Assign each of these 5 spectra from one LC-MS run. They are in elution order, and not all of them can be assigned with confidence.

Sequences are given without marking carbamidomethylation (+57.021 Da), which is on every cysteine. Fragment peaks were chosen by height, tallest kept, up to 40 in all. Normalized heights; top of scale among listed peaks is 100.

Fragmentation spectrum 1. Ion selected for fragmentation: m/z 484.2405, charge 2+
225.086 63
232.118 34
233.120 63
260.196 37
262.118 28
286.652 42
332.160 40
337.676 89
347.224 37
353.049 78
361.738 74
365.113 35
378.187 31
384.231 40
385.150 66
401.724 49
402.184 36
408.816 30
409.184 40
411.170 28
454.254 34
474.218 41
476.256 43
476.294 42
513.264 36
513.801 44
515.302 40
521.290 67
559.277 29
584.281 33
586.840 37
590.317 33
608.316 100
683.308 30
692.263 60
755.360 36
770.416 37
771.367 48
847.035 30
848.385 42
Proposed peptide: [Gln->pyro-Glu]-QFTSSSSIK
Match confidence: 60%
Lower-ranked matches: something else (prob. 40%)
Measured neutral mass: 966.466 Da
Peak identities: 608.316 [y6] | 521.290 [y5] | 332.160 [a3] | 260.196 [y2] | 347.224 [y3] | 590.317 [y6-H2O]

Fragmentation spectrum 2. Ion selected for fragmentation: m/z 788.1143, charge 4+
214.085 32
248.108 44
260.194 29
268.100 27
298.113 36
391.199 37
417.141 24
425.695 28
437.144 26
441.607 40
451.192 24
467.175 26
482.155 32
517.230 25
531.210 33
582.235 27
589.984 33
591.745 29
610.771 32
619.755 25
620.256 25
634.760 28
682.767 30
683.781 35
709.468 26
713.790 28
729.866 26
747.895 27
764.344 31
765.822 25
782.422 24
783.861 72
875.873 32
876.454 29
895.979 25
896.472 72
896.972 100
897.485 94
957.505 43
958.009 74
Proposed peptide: SGGGGGRFSSCGGGGGSFGAGGGFGSRSLVNLGGSK
Match confidence: 60%
Lower-ranked matches: something else (prob. 40%)
Measured neutral mass: 3148.428 Da
Peak identities: 783.861 [precursor-NH3^4+] | 298.113 [b5-H2O] | 589.984 [y19^3+] | 682.767 [b17-H2O^2+] | 425.695 [b10^2+] | 582.235 [b14-H2O^2+] | 619.755 [b15^2+] | 620.256 [b15^2+ isotope] | 782.422 [y17^2+]

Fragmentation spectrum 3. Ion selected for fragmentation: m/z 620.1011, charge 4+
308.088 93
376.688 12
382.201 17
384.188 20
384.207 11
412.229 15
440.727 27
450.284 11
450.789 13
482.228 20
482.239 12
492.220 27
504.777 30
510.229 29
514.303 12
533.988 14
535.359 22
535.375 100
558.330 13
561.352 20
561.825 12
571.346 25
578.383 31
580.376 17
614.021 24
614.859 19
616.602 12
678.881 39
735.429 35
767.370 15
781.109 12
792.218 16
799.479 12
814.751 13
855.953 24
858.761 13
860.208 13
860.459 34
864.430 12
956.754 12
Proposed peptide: HGDSLKEIKIEISELNRVIQR
Match confidence: 90%
Monoisotopic mass: 2476.3762 Da
Mass error: -0.4 ppm
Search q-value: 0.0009
From protein: Keratin, type II cytoskeletal 2 epidermal (KRT2, P35908)
Measured neutral mass: 2476.375 Da
Peak identities: 678.881 [y11^2+] | 735.429 [y12^2+] | 504.777 [b9^2+] | 510.229 [b5] | 492.220 [b5-H2O] | 440.727 [b8^2+] | 614.021 [y15^3+] | 384.188 [b7^2+] | 767.370 [b7] | 514.303 [y8^2+] | 482.239 [a5] | 799.479 [y13^2+]

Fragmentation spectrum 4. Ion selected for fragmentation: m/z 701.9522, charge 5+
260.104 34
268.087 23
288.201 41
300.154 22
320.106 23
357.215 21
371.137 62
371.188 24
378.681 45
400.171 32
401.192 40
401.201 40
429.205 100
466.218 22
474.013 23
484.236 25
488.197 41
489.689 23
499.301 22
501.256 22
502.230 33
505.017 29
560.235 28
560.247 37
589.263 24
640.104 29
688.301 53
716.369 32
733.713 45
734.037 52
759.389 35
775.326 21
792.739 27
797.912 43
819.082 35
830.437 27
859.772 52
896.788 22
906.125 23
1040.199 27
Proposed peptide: ADLEMQIESLTEELAYLKKNHEEEMKDLR
Match confidence: 70%
Lower-ranked matches: something else (prob. 30%)
Measured neutral mass: 3504.725 Da
Peak identities: 429.205 [b4] | 688.301 [b6] | 288.201 [y2] | 560.235 [b5] | 792.739 [y19^3+] | 830.437 [y20^3+] | 300.154 [b3] | 357.215 [KDL internal]

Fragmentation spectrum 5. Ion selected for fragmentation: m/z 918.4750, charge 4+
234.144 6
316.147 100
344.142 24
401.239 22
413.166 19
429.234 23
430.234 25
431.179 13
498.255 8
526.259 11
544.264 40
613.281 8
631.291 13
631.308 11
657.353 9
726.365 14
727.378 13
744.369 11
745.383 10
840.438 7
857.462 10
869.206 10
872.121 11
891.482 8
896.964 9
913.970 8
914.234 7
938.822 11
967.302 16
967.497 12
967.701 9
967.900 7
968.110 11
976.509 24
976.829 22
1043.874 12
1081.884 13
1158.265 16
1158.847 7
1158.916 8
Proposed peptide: SLDLDSIIAEVKAQYEDIAQKSKAEAESLYQSK
Match confidence: 90%
Monoisotopic mass: 3669.8625 Da
Mass error: +2.3 ppm
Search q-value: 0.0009
From protein: Keratin, type II cytoskeletal 1 (KRT1, P04264)
Measured neutral mass: 3669.871 Da
Peak identities: 316.147 [b3] | 544.264 [b5] | 976.509 [y26^3+] | 344.142 [DLD internal] | 429.234 [b4] | 401.239 [a4] | 726.365 [b7-H2O] | 431.179 [DLDS internal] | 631.291 [b6] | 744.369 [b7] | 526.259 [b5-H2O] | 872.121 [y23^3+] | 938.822 [y25^3+] | 857.462 [b8] | 613.281 [b6-H2O] | 913.970 [precursor-H2O^4+] | 914.234 [precursor-NH3^4+] | 234.144 [y2]

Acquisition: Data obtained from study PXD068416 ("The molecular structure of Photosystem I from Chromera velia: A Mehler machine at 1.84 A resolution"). organism=Chromera velia. Sample details: extract: in-gel tryptic digest. The proteins were cleaved with trypsin. The experiment used timsTOF SCP as its mass spectrometer.